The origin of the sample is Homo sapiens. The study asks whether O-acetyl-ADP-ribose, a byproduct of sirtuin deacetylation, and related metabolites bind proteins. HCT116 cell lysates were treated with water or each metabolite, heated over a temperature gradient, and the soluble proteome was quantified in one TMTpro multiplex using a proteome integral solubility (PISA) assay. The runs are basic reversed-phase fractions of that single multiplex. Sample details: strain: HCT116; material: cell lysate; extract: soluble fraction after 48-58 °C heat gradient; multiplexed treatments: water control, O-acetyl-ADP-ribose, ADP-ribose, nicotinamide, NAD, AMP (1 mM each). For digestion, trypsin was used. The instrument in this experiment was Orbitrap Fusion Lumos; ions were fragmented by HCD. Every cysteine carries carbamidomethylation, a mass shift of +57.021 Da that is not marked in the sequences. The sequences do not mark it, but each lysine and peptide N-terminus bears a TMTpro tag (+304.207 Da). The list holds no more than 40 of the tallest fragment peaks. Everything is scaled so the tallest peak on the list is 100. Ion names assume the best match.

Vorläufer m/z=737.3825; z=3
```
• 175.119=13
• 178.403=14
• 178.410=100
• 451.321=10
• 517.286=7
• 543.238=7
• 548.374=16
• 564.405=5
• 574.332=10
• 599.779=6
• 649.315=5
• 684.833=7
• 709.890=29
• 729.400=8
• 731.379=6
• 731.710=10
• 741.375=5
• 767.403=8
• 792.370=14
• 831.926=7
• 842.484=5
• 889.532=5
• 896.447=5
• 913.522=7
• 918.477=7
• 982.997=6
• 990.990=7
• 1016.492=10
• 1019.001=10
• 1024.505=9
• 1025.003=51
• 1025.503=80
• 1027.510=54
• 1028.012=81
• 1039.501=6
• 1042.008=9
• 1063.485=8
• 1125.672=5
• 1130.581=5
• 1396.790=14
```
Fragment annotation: {"709.890": "y14++", "792.370": "b4", "175.119": "y1", "731.710": "prec-NH3+++", "767.403": "y15++", "729.400": "y7", "913.522": "y9", "831.926": "y16++", "731.379": "prec-H2O+++", "842.484": "y8", "1125.672": "y11", "896.447": "y17++"}
Possible identities:
1) NEEDAAELVALAQAVNAR plus a sodium ion in place of a proton (+21.982 Da), site not determined 0.90
Protein: Ubiquitin-like modifier-activating enzyme 1 (UBA1, P22314)